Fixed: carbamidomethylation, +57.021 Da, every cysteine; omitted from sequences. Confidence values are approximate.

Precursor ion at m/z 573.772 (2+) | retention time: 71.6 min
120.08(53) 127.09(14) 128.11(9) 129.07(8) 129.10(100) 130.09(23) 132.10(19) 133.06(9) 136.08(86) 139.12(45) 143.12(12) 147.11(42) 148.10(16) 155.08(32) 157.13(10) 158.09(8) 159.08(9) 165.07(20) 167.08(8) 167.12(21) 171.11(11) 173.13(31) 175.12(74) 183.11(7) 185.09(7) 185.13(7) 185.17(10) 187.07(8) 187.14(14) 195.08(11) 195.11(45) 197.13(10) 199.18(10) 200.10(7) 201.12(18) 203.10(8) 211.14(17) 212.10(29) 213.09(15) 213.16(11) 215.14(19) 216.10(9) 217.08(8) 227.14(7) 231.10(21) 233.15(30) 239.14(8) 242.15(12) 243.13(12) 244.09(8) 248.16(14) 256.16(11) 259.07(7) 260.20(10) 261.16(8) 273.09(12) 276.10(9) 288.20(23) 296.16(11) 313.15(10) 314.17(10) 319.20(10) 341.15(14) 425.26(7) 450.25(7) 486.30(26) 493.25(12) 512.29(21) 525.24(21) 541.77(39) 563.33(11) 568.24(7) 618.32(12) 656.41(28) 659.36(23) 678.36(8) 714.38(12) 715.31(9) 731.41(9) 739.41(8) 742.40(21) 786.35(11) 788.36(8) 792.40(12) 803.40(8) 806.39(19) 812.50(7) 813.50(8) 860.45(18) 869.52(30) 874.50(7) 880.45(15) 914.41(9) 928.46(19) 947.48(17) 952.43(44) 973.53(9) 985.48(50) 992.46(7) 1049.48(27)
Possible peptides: {"PGGEM[Oxidation]FSHLR": "99%"}
PTMs: oxidation on M5; Calculated mass: 1145.5288 Da; Intensity explained: 30%; Cleavages seen: 9 of 9; Precursor neutral mass: 1145.529 Da; Specificity: one end was not made by the enzyme
Peak assignments: 120.08 (immonium F), 127.09 (a2), 155.08 (b2), 158.09 (y1-NH3), 175.12 (y1), 212.10 (b3), 244.09 (int GGE), 288.20 (y2), 313.15 (a4), 341.15 (b4), 425.26 (y3), 493.25 (y9-CH4SO++), 512.29 (y4), 525.24 (y9++), 541.77 (parent-CH4SO++), 659.36 (y5), 742.40 (y6-CH4SO), 806.39 (y6), 928.46 (y8-CH4SO), 985.48 (y9-CH4SO), 992.46 (y8), 1049.48 (y9)

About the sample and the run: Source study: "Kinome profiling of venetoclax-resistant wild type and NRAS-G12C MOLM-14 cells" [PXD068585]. Origin (species): Homo sapiens. The study asks how acute myeloid leukemia cells become resistant to venetoclax and gilteritinib, with RAS pathway stimulation as the suspected cause. Kinome profiling by multiplexed kinase inhibitor bead enrichment compared MOLM-14 cells with wild type or G12C-mutant NRAS, either treatment-naive or venetoclax resistant. The sample: strain: MOLM-14; material: cells; genotype: NRAS G12C; extract: multiplexed kinase inhibitor bead enrichment. The peptides come from proteins digested with trypsin. MS instrument: Q Exactive HF | fragmentation: HCD.